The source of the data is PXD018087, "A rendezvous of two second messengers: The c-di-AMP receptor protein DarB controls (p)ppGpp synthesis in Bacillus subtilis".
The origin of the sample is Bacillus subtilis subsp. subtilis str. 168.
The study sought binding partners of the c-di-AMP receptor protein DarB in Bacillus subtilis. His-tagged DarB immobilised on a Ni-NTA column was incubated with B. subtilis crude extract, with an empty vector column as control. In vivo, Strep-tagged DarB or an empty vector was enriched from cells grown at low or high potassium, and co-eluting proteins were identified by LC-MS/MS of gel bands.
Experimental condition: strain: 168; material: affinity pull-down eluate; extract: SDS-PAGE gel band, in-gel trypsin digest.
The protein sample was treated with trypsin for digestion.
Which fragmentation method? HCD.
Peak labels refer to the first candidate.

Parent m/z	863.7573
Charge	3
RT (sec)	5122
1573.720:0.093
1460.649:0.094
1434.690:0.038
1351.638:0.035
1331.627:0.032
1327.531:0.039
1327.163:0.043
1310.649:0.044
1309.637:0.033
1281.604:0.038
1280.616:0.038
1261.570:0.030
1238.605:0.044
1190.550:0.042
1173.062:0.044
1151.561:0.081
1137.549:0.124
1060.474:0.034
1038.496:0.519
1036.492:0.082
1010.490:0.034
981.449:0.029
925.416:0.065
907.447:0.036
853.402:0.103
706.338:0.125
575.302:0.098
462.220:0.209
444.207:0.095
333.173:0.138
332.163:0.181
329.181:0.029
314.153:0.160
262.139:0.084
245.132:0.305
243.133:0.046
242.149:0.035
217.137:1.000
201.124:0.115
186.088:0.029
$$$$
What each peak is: 262.14 y2 +DK; 333.17 y3 +A; 462.22 y4 +E; 575.30 y5 +I; 706.34 y6 +M; 853.40 y7 +F; 1137.55 y10 +VGQ; 1238.61 y11 +T; 1309.64 y12 +A; 1173.06 y21²⁺; 245.13 b2 +MI; 332.16 b3 +S; 925.42 b8; 1038.50 b9 +L; 1151.56 b10 +L; 1280.62 b11 +E; 1351.64 b12 +A; 444.21 y4-H2O; 314.15 b3-H2O; 1434.69 b13-H2O; 217.14 a2; 1010.49 a9; 186.09 GQ internal; 201.12 IS internal; 242.15 LQ internal; 243.13 LE internal; 329.18 SLQ internal; 1310.65 y12 13C
Assignment: MISLQSDQLLEATVGQFMIEADK and a sodium ion in place of a proton (+21.982 Da), position not fixed by the fragments
How sure: fairly high, 90%
Species: Bacillus subtilis